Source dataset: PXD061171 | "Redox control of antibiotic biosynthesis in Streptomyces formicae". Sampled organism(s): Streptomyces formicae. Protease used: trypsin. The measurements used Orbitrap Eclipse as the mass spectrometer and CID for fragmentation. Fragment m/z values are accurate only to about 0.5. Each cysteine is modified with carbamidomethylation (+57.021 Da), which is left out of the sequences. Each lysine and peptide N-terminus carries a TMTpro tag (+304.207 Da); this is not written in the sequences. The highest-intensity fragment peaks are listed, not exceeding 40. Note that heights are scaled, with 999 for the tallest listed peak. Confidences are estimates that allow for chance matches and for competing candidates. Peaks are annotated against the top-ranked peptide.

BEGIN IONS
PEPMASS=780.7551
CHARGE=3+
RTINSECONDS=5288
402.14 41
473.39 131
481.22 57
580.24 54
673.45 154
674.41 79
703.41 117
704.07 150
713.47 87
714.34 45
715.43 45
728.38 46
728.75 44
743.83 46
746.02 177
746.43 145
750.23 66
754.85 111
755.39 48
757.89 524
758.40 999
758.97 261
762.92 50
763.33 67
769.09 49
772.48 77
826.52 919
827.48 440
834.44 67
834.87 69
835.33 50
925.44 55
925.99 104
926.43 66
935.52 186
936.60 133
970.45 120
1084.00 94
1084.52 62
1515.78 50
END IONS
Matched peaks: [(402.14, "y3 +QVR"), (473.39, "y4 +A"), (673.45, "y6 +SL"), (772.48, "y7 +V"), (935.52, "y8 +Y"), (758.40, "y14 2+"), (713.47, "b4"), (826.52, "b5 +L"), (703.41, "b11 2+"), (834.44, "b13 2+ +YV"), (970.45, "b16 2+ +SLA"), (1084.00, "b18 2+ +QV"), (755.39, "y7-NH3"), (925.44, "b15-H2O 2+"), (674.41, "y6 isotope"), (714.34, "b4 isotope"), (827.48, "b5 isotope"), (936.60, "y8 isotope")]
Putative peptide: TSGYLPGPNDVYVSLAQVR, good
Calculated monoisotopic mass: 2339.2446 Da
Matched intensity: 62%
Neutral mass: 2339.243 Da
Order taken from the database: T1-Y4, P6-V11, S14-L15, Q17-V18